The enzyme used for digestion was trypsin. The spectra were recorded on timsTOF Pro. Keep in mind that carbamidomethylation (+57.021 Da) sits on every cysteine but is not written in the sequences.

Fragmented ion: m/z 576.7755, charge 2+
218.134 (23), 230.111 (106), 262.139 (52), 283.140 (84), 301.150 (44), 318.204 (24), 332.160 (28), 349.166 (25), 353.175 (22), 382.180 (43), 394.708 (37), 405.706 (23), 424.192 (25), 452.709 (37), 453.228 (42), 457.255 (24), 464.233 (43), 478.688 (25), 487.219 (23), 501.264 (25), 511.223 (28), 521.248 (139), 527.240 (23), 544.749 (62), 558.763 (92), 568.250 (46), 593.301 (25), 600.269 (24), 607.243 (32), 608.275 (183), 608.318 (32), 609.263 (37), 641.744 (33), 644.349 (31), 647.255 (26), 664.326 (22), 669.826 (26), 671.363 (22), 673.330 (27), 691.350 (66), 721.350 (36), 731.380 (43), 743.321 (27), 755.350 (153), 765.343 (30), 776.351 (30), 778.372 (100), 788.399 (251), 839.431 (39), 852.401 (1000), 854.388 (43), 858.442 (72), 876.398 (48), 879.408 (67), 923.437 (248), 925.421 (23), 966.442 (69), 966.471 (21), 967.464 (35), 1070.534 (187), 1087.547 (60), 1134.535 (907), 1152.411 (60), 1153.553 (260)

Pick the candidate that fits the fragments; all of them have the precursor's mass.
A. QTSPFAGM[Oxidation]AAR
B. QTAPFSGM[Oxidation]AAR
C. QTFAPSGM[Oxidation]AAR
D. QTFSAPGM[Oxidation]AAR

B fits best.

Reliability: near certain, 99%
Annotation:
b2+ 230.111
b3-H2O+ 283.140
b3+ 301.150
internal PFS 332.160
y4+ 464.233
y5+ 521.248
y6+ 608.275
y7-CH4SO+ 691.350
y7+ 755.350
y8-CH4SO+ 788.399
y8+ 852.401
y9+ 923.437